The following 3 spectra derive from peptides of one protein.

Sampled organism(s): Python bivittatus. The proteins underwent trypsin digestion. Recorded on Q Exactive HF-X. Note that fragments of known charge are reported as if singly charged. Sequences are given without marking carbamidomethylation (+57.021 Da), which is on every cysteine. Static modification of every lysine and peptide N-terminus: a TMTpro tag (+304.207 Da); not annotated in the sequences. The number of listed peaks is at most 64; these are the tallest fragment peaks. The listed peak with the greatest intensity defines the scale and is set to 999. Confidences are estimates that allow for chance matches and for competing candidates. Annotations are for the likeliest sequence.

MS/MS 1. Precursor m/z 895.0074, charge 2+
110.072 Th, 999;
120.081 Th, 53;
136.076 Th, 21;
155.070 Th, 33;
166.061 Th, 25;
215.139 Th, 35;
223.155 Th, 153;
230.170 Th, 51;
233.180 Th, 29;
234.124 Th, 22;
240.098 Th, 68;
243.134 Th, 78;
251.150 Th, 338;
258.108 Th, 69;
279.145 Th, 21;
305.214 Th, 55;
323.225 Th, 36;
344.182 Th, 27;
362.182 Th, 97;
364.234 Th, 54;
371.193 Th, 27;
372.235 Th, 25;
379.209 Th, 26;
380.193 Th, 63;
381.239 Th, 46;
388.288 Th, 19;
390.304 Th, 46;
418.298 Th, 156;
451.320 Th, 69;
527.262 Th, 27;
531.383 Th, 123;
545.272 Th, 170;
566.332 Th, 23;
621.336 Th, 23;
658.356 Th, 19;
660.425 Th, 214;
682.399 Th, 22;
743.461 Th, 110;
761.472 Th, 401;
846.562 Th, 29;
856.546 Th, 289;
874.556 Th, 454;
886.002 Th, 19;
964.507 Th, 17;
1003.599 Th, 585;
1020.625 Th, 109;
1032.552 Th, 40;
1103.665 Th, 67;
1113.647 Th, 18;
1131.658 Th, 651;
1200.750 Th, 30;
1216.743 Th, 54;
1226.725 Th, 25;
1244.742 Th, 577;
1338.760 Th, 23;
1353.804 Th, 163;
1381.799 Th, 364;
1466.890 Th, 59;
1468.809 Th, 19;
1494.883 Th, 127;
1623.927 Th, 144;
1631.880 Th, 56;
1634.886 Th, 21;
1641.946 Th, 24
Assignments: 545.272 y4 | 658.356 y5 +L | 418.298 b1 +L | 531.383 b2 +L | 660.425 b3 +E | 761.472 b4 +T | 874.556 b5 +I | 1003.599 b6 +E | 1131.658 b7 +Q | 1244.742 b8 +L | 1381.799 b9 +H | 1494.883 b10 +L | 1623.927 b11 +E | 527.262 y4-18 | 743.461 b4-18 | 856.546 b5-18 | 1113.647 b7-18 | 1226.725 b8-18 | 682.399 b9-18^2 | 390.304 a1 | 846.562 a5 | 1103.665 a7 | 1216.743 a8 | 1353.804 a9 | 1466.890 a10 | 886.002 parent-18^2 | 215.139 int TI | 223.155 int LH-28 | 240.098 int EQ-18 | 243.134 int LE | 251.150 int LH | 258.108 int EQ | 344.182 int LET | 362.182 int HLE-18 | 364.234 int LHL | 371.193 int IEQ | 379.209 int QLH | 380.193 int HLE | 110.072 imm H | 120.081 imm F | 305.214 whole tag
Best candidate: LLETIEQLHLEF
Confidence: high
Also possible: none close

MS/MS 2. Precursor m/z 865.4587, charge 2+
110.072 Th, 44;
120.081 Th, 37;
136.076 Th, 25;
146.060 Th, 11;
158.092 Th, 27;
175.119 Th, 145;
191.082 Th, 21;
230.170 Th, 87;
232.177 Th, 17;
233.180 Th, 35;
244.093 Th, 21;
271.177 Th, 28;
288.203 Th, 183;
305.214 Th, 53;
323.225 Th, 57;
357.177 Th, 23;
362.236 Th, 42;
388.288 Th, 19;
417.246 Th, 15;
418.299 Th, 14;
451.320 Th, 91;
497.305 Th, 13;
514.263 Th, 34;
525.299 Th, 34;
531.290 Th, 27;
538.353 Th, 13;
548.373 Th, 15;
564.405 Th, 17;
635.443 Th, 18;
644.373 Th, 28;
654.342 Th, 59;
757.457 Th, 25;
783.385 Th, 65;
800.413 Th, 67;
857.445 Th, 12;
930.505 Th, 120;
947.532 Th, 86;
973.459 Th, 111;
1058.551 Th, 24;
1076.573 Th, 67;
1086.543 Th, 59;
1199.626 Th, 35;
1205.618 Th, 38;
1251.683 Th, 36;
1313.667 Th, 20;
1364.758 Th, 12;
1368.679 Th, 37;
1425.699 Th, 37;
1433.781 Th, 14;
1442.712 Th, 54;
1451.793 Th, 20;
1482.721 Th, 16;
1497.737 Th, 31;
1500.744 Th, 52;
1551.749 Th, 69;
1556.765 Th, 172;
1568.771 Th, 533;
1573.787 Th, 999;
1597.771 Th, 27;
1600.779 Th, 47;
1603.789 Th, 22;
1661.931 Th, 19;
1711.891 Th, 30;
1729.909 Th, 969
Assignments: 175.119 y1 +R | 288.203 y2 +I | 417.246 y3 +E | 531.290 y4 +N | 644.373 y5 +L | 757.457 y6 +L | 947.532 y7 +W(+3.99) | 1076.573 y8 +E | 1205.618 y9 +E | 1368.679 y10 +Y | 362.236 b1 +G | 525.299 b2 +Y | 654.342 b3 +E | 783.385 b4 +E | 973.459 b5 +W(+3.99) | 1086.543 b6 +L | 1199.626 b7 +L | 1313.667 b8 +N | 1442.712 b9 +E | 158.092 y1-17 | 271.177 y2-17 | 514.263 y4-17 | 930.505 y7-17 | 1425.699 b9-17 | 497.305 a2 | 1058.551 a6 | 1729.909 parent | 357.177 int LNE | 136.076 imm Y | 305.214 whole tag
Best candidate: GYEEW(+3.99)LLNEIR
Confidence: fairly high
Also possible: none close

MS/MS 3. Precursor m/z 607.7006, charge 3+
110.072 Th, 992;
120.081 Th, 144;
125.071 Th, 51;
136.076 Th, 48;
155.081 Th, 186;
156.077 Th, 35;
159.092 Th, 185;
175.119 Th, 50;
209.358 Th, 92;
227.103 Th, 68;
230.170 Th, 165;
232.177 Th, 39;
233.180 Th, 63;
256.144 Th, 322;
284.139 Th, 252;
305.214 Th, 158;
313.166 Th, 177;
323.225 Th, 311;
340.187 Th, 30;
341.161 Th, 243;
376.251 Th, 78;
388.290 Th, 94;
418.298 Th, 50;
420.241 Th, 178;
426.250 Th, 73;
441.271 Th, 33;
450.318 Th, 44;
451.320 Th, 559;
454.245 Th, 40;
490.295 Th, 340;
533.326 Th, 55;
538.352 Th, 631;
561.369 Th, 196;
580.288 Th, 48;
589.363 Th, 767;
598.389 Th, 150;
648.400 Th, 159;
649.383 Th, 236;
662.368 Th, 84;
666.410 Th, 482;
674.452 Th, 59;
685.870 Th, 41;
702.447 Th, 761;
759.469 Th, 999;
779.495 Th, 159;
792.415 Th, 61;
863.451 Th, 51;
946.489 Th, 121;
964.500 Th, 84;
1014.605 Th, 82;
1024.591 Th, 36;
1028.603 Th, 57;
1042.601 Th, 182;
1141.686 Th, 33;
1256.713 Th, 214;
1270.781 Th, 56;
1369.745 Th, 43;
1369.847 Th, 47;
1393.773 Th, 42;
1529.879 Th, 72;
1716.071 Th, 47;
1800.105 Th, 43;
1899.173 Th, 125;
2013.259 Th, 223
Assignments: 451.320 y1 +K | 538.352 y2 +S | 666.410 y3 +Q | 779.495 y4 +I | 376.251 b1 +A | 490.295 b2 +N | 589.363 b3 +V | 702.447 b4 +I | 759.469 b5 +G | 1042.601 b7 +PW | 648.400 y3-18 | 649.383 y3-17 | 1024.591 b7-18 | 561.369 a3 | 674.452 a4 | 1014.605 a7 | 155.081 int GP | 256.144 int PW-28 | 284.139 int PW | 341.161 int GPW | 454.245 int IGPW | 159.092 imm W | 305.214 whole tag
Best candidate: ANVIGPWIQSK
Confidence: high
Also possible: none close

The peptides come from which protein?
Alpha-actinin-2 (LOC103049266, A0A9F2WJN7).

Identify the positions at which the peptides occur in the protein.
GYEEWLLNEIR (312-322), LLETIEQLHLEF (438-449), ANVIGPWIQSK (574-584).

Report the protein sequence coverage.
4%, that is 34 of 822 residues.